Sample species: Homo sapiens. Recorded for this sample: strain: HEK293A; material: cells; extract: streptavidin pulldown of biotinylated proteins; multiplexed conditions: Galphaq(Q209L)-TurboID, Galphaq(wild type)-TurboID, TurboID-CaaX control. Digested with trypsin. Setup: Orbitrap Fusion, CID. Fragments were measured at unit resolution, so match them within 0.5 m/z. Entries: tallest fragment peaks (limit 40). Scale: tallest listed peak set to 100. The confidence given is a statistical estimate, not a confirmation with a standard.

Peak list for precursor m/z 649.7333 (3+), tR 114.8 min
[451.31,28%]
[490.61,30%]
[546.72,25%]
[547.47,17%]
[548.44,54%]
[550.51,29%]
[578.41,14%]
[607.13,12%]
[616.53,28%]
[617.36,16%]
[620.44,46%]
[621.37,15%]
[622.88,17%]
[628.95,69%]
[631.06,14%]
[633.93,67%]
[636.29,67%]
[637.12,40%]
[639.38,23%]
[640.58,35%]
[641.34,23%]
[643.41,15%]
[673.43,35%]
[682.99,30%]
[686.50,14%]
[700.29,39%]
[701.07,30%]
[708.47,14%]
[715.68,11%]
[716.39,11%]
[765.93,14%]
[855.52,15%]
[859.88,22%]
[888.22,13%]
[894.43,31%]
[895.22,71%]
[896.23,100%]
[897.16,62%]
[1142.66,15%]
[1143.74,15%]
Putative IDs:
1. [+304.2071]-IK[+304.2071]EIFC[+57.0215]PK[+304.2071] - confident
PTMs: a TMTpro tag on the N-terminus, a TMTpro tag on K2, carbamidomethylation on C6 and a TMTpro tag on K8
Calculated monoisotopic mass: 1946.1845 Da
Cleavages seen: 6 of 7
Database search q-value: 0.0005
Protein: DNA (cytosine-5)-methyltransferase 1 (DNMT1, P26358)
Residues: 996-1003
What each peak is:
[451.31,28%] [y1]
[490.61,30%] [b3(2+)]
[546.72,25%] [b4(2+)]
[547.47,17%] [none]
[548.44,54%] [y2]
[550.51,29%] [none]
[578.41,14%] [none]
[607.13,12%] [none]
[616.53,28%] [none]
[617.36,16%] [none]
[620.44,46%] [b5(2+)]
[621.37,15%] [none]
[622.88,17%] [none]
[628.95,69%] [none]
[631.06,14%] [none]
[633.93,67%] [none]
[636.29,67%] [none]
[637.12,40%] [none]
[639.38,23%] [none]
[640.58,35%] [none]
[641.34,23%] [none]
[643.41,15%] [none]
[673.43,35%] [none]
[682.99,30%] [none]
[686.50,14%] [none]
[700.29,39%] [b6(2+)]
[701.07,30%] [none]
[708.47,14%] [y3]
[715.68,11%] [none]
[716.39,11%] [none]
[765.93,14%] [y7(2+)]
[855.52,15%] [y4]
[859.88,22%] [none]
[888.22,13%] [none]
[894.43,31%] [none]
[895.22,71%] [none]
[896.23,100%] [none]
[897.16,62%] [none]
[1142.66,15%] [none]
[1143.74,15%] [none]